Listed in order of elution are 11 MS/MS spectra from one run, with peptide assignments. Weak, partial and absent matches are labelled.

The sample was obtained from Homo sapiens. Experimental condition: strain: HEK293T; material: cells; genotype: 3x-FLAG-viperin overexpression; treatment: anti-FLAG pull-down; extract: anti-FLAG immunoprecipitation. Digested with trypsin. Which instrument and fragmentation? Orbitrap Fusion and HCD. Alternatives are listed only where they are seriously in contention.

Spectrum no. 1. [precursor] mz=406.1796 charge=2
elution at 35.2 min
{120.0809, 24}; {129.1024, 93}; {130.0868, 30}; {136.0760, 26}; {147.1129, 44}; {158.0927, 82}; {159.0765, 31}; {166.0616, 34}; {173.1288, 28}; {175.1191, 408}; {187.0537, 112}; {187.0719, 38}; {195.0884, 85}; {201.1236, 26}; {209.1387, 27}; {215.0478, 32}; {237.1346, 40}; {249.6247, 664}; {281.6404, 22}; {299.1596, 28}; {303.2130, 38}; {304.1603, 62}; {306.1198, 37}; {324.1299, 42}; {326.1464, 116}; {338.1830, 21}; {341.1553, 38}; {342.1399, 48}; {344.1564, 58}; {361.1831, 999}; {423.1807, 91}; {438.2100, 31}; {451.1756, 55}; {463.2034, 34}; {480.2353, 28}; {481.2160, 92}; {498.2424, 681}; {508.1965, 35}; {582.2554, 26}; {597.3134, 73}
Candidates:
- C[Pyro-carbamidomethyl]AVHGER	75%
Ions assigned:
- 158.09: y1-NH3
- 159.08: int. GE-CO
- 175.12: y1
- 187.05: a2
- 187.07: int. GE
- 195.09: int. HG
- 209.14: int. VH-CO
- 215.05: b2
- 237.13: int. VH
- 249.62: y4++
- 299.16: y5++
- 304.16: y2
- 306.12: int. HGE-H2O
- 324.13: int. HGE
- 344.16: y3-NH3
- 361.18: y3
- 423.18: a4
- 451.18: b4
- 480.24: y4-H2O
- 481.22: y4-NH3
- 498.24: y4
- 508.20: b5
- 597.31: y5

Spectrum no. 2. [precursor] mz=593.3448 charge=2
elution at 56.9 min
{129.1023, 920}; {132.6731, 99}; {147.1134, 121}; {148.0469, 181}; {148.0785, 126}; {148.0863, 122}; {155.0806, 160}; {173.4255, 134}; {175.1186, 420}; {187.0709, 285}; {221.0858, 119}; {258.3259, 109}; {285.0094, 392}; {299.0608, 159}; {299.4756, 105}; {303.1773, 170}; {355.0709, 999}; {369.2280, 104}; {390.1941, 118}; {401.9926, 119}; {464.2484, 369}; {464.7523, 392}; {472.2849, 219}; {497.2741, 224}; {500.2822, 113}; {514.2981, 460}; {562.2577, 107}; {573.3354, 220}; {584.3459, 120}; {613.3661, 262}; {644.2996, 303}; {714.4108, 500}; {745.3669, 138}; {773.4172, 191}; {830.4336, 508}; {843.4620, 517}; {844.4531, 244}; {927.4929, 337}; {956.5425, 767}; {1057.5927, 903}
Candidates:
- KTLETVPLER	99%
Elemental formula: C52H92N14O17; Intensity explained: 39%; Specificity: one end was not made by the enzyme
Ions assigned:
- 175.12: y1
- 472.28: b4
- 497.27: y4-NH3
- 514.30: y4
- 573.34: b5
- 584.35: p-H2O++
- 613.37: y5
- 714.41: y6
- 843.46: y7
- 956.54: y8
- 1057.59: y9

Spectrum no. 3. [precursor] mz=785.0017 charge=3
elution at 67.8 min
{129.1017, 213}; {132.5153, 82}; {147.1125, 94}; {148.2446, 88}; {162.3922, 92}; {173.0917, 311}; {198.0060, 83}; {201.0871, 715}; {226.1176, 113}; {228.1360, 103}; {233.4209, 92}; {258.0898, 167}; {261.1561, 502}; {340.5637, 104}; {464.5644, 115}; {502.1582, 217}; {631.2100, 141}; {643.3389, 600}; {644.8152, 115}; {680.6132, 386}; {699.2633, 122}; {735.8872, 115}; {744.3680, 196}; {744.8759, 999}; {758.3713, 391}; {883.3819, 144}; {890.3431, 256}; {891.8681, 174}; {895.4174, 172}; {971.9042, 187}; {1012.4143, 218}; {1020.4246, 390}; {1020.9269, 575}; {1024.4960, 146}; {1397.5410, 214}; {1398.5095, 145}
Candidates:
- AEIPC[Carbamidomethyl]EDEQEQEHN[Deamidated]GPLDNK	90%
Elemental formula: C95H145N27O41S; Intensity explained: 58%
Ions assigned:
- 129.10: y1-H2O
- 147.11: y1
- 173.09: a2
- 201.09: b2
- 258.09: int. PC[Carbamidomethyl]
- 261.16: y2
- 502.16: int. PC[Carbamidomethyl]ED
- 643.34: y6
- 680.61: y17+++
- 758.37: y7
- 891.87: y15++
- 895.42: y8
- 971.90: y16++
- 1020.42: y17++
- 1020.93: y17++ M+1

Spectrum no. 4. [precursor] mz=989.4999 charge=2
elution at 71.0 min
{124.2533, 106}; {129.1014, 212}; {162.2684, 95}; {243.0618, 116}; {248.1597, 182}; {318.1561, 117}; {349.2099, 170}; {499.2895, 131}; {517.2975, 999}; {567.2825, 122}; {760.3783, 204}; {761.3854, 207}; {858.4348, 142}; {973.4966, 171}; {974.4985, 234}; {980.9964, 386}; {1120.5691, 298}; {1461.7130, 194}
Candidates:
- KINNNC[Carbamidomethyl]IFNVNEPATTK as its M+1 isotope	90%
Elemental formula: C84H137N25O28S; Intensity explained: 72%
Ions assigned:
- 129.10: y1-H2O
- 248.16: y2
- 349.21: y3
- 499.29: y5-H2O
- 517.30: y5
- 567.28: b5-NH3
- 760.38: y7
- 761.39: y7 M+1
- 973.50: y9
- 974.50: y9 M+1
- 1120.57: y10

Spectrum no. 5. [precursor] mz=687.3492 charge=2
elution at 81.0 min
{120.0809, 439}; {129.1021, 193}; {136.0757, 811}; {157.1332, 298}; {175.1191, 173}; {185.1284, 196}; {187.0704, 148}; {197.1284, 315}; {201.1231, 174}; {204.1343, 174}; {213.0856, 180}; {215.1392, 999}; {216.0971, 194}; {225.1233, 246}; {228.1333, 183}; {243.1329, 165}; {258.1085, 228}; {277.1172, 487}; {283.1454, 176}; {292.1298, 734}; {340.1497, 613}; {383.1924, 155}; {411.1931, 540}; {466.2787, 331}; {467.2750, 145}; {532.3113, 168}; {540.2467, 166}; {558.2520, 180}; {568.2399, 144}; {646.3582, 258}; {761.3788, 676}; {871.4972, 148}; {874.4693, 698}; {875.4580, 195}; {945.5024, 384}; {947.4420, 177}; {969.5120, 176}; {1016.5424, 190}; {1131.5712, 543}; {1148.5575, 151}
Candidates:
- EIDAALDNTNIGK	99%
Elemental formula: C57H96N16O23; Intensity explained: 57%; Specificity: one end was not made by the enzyme
Ions assigned:
- 129.10: y1-H2O
- 157.13: int. AL-CO
- 185.13: int. AL
- 187.07: int. DA
- 204.13: y2
- 215.14: a2
- 216.10: int. NT
- 225.12: b2-H2O
- 228.13: int. NI
- 243.13: b2
- 258.11: int. DAA
- 340.15: b3-H2O
- 411.19: b4-H2O
- 532.31: y5
- 646.36: y6
- 761.38: y7
- 874.47: y8
- 945.50: y9
- 1016.54: y10
- 1131.57: y11

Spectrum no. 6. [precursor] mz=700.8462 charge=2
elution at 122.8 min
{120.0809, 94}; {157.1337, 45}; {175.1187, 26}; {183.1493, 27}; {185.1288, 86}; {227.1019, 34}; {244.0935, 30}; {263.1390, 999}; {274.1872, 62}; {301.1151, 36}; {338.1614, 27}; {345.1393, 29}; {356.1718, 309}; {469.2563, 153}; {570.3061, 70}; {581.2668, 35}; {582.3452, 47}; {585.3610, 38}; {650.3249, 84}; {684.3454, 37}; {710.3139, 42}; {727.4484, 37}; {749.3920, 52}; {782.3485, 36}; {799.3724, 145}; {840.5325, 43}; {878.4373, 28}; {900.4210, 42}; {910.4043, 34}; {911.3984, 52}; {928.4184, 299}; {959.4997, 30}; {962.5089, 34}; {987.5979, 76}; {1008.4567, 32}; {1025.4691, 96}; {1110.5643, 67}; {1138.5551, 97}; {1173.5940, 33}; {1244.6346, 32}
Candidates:
- AFHITNDEPIPF	99%
Elemental formula: C66H93N15O19; Intensity explained: 72%; Specificity: one end was not made by the enzyme
Ions assigned:
- 120.08: immonium F
- 227.10: int. EP
- 263.14: y2
- 338.16: b3-H2O
- 356.17: b3
- 469.26: b4
- 570.31: b5
- 684.35: b6
- 782.35: b7-NH3
- 799.37: b7
- 900.42: a8
- 910.40: b8-H2O
- 911.40: b8-NH3
- 928.42: b8
- 1025.47: b9
- 1110.56: a10
- 1138.56: b10

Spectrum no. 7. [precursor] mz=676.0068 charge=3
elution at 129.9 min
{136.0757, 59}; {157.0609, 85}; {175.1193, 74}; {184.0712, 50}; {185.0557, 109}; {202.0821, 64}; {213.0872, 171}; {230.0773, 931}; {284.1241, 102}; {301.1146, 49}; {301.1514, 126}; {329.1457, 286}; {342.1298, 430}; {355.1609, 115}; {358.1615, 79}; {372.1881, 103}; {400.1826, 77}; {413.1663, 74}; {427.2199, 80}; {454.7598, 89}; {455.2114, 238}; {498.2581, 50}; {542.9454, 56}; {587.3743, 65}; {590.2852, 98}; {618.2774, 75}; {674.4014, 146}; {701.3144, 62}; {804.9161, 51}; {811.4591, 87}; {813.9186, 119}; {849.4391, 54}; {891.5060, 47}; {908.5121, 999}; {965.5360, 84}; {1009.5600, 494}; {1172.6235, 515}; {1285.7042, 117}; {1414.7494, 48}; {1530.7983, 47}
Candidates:
- NN[Deamidated]VAPDELYTPHSWLLR	60%
- N[Deamidated]NVAPDELYTPHSWLLR	35%
The peaks do not settle the modification site.
Ions assigned, taking the likeliest candidate:
- 136.08: immonium Y
- 175.12: y1
- 202.08: a2
- 213.09: int. PD
- 230.08: b2
- 284.12: int. APD
- 301.15: a3
- 329.15: b3
- 342.13: int. PDE
- 358.16: int. DEL
- 372.19: a4
- 400.18: b4
- 413.17: int. APDE
- 454.76: y7++
- 455.21: int. PDEL
- 618.28: int. PDELY
- 674.40: y5
- 804.92: y13-H2O++
- 811.46: y6
- 813.92: y13++
- 849.44: y14++
- 908.51: y7
- 1009.56: y8
- 1172.62: y9
- 1285.70: y10
- 1414.75: y11

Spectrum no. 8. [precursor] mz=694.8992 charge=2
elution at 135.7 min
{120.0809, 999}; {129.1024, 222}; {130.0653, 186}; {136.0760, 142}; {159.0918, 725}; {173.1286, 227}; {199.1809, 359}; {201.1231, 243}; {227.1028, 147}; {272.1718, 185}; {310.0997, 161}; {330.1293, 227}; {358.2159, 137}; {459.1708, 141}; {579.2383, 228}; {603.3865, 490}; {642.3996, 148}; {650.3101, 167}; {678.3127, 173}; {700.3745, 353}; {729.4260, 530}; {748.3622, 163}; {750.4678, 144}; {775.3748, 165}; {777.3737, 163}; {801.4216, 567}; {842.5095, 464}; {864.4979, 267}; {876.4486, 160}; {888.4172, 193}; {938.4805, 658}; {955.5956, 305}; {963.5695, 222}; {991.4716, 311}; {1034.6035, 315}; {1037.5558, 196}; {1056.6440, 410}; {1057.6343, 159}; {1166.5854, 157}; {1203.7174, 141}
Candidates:
- NAFTLLSAVSLPR	99%
Elemental formula: C63H105N17O18; Intensity explained: 33%; Specificity: one end was not made by the enzyme
Ions assigned:
- 120.08: immonium F
- 272.17: y2
- 642.40: y6
- 729.43: y7
- 801.42: b8-NH3
- 842.51: y8
- 955.60: y9
- 1056.64: y10
- 1203.72: y11

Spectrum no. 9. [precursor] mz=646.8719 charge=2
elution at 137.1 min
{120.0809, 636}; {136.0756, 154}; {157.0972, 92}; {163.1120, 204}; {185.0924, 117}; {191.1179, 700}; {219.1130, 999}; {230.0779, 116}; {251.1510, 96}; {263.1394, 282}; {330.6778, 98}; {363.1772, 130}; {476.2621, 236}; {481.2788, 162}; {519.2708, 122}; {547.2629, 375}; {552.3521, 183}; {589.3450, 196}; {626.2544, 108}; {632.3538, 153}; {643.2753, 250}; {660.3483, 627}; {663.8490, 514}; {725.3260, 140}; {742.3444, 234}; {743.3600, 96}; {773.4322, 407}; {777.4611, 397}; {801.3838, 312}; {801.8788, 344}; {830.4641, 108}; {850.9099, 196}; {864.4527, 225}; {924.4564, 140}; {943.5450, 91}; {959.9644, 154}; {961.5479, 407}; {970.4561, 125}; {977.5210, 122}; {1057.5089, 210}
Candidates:
- FALPSPQHILGL	80%
Ions assigned:
- 120.08: immonium F
- 191.12: a2
- 219.11: b2
- 363.18: int. PQH
- 476.26: int. PQHI
- 481.28: y9++
- 547.26: int. PSPQH
- 552.35: y5
- 589.35: int. PQHIL
- 660.35: int. PSPQHI
- 777.46: y7
- 943.55: y9-H2O
- 961.55: y9

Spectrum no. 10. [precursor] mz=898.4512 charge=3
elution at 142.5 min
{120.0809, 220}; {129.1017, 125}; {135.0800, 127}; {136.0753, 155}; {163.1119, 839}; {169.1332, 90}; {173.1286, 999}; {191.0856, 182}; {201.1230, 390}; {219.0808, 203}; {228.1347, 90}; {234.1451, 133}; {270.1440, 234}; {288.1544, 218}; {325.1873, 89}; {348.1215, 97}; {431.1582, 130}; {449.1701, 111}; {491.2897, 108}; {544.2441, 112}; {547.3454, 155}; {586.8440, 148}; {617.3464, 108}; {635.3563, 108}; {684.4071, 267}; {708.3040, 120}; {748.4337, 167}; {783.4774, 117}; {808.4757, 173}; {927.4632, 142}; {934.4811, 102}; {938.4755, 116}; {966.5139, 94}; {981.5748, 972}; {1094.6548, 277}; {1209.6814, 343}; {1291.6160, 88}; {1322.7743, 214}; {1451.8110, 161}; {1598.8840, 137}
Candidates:
- SISMETLSDMFELDLPTVHSIISK	99%
Elemental formula: C118H193N27O40S2; Intensity explained: 67%; Specificity: one end was not made by the enzyme
Ions assigned:
- 120.08: immonium F
- 129.10: y1-H2O
- 173.13: a2
- 191.09: int. SM-CO
- 201.12: b2
- 219.08: int. SM
- 234.15: y2
- 270.14: b3-H2O
- 288.15: b3
- 348.12: int. SME
- 449.17: int. SMET
- 491.29: y9++
- 547.35: y5
- 635.36: int. PTVHSI
- 684.41: y6
- 783.48: y7
- 981.57: y9
- 1094.65: y10
- 1209.68: y11
- 1322.77: y12
- 1451.81: y13
- 1598.88: y14

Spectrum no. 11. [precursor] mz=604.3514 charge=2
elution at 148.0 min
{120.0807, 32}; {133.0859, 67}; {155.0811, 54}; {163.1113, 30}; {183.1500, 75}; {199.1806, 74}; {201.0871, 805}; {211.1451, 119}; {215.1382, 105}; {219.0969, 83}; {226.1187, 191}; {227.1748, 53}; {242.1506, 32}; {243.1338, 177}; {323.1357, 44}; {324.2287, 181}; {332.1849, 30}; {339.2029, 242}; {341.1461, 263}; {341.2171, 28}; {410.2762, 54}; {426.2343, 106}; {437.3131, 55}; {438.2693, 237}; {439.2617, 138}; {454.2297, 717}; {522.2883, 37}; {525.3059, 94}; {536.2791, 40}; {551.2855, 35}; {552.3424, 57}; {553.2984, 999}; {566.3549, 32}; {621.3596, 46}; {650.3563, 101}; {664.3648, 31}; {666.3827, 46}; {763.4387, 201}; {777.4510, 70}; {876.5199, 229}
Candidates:
- DPQLVPILIEA	99%
Elemental formula: C56H94N12O17; Intensity explained: 88%; Specificity: one end was not made by the enzyme
Ions assigned:
- 183.15: int. PI-CO
- 199.18: int. IL-CO
- 201.09: y2-H2O
- 211.15: int. PI
- 215.14: int. IE-CO
- 219.10: y2
- 226.12: int. PQ
- 227.17: int. IL
- 242.15: int. QL
- 243.13: int. IE
- 323.14: b3-H2O
- 324.23: int. PIL
- 332.18: y3
- 339.20: int. PQL
- 341.15: b3
- 341.22: int. QLV
- 426.23: a4
- 437.31: int. PILI
- 438.27: int. PQLV
- 454.23: b4
- 525.31: a5
- 536.28: b5-NH3
- 553.30: b5
- 566.35: int. PILIE
- 650.36: b6
- 763.44: b7
- 876.52: b8